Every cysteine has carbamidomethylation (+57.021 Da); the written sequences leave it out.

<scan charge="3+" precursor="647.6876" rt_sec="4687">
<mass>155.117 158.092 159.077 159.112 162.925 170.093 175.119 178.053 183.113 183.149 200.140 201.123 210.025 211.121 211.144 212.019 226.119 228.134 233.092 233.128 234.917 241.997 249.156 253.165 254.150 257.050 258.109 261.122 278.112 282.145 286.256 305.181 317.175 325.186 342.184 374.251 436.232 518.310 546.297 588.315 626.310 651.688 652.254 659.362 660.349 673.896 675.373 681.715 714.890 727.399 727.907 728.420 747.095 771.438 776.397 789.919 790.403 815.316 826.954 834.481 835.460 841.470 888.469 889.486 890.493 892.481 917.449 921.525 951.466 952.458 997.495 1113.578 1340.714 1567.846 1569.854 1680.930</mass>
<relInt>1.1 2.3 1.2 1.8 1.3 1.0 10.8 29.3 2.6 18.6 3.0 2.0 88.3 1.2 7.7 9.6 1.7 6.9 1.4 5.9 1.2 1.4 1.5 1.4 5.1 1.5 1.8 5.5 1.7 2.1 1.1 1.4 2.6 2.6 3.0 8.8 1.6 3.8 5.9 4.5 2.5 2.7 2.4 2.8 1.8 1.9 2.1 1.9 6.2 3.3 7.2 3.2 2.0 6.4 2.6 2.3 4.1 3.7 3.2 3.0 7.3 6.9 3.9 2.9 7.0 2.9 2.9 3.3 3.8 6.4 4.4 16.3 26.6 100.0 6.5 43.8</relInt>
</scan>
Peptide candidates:
- YPINIARPQCGGGLLGVR (0.90)
Modified residues: only the fixed ones | Molecular formula: C85H141N27O23S | Calculated monoisotopic mass: 1940.0414 Da | Mass error: -0.2 ppm | Bonds covered: 8 of 17 | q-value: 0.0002
Assigned peaks: 158.092: y1-NH3+ | 175.119: y1+ | 228.134: internal-GGL | 233.128: a2+ | 261.122: b2+ | 325.186: internal-PIN | 436.232: y9-NH3++ | 727.399: y14++ | 888.469: y9+ | 889.486: y17++ | 1113.578: y11+ | 1340.714: y13+ | 1567.846: y15+ | 1680.930: y16+

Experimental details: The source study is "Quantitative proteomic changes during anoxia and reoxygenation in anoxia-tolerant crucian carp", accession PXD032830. Tissue lysis, acetone precipitation, reduction and alkylation, trypsin digestion, ZipTip C18 cleanup; nano-LC on a 50 cm PepMap C18 column with a Q Exactive, data-dependent top-10 HCD, label-free quantification. Sample conditions: organism: Carassius carassius. Protease: trypsin. Acquired on Q Exactive.